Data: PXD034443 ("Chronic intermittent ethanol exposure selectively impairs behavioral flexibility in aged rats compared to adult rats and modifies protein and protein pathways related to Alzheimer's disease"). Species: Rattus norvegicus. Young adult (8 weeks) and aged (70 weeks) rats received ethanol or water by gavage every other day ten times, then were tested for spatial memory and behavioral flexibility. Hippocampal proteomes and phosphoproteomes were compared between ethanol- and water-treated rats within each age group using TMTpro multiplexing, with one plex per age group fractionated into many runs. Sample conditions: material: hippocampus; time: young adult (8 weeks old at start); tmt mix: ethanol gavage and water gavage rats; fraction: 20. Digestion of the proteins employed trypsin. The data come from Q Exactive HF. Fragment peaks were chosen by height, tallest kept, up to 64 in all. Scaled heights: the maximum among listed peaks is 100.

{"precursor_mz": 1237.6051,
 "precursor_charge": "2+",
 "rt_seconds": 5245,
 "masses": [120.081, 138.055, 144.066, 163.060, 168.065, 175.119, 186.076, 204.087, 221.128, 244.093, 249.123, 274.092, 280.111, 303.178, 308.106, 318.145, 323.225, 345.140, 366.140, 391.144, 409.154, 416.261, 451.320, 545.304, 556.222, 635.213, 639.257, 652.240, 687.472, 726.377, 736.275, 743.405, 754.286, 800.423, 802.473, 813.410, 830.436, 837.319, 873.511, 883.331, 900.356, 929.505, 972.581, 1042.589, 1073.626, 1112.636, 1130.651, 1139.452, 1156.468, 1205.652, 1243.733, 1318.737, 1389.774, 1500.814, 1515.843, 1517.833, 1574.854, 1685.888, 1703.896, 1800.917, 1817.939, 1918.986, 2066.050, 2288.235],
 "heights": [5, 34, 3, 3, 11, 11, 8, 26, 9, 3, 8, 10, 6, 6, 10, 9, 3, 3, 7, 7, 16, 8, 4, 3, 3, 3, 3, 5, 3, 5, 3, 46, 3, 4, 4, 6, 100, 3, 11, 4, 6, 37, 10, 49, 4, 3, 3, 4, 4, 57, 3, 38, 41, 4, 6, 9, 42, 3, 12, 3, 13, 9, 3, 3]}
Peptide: TFC[+57.0215]FTNEGQALYLVSPTEIQR
How sure: 99%
PTMs: carbamidomethylation on C3
Formula: C110H168N28O35S
Mass error: +0.4 ppm
Explained intensity: 76%
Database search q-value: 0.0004
Neutral mass: 2473.196 Da
Annotation: 120.081 -> immonium F, 175.119 -> y1+, 221.128 -> a2+, 244.093 -> int NE, 249.123 -> b2+, 280.111 -> int FC[+57.0215]-CO, 303.178 -> y2+, 308.106 -> int FC[+57.0215], 345.140 -> int TNE, 391.144 -> b3-H2O+, 409.154 -> b3+, 416.261 -> y3+, 545.304 -> y4+, 556.222 -> b4+, 639.257 -> b5-H2O+, 726.377 -> y6-NH3+, 743.405 -> y6+, 754.286 -> b6-NH3+, 813.410 -> y7-NH3+, 830.436 -> y7+, 883.331 -> b7-NH3+, 900.356 -> b7+, 929.505 -> y8+, 1042.589 -> y9+, 1139.452 -> b10-NH3+, 1156.468 -> b10+, 1205.652 -> y10+, 1318.737 -> y11+, 1389.774 -> y12+, 1500.814 -> y13-NH3+, 1517.833 -> y13+, 1574.854 -> y14+, 1685.888 -> y15-H2O+, 1703.896 -> y15+, 1800.917 -> y16-NH3+, 1817.939 -> y16+, 1918.986 -> y17+, 2066.050 -> y18+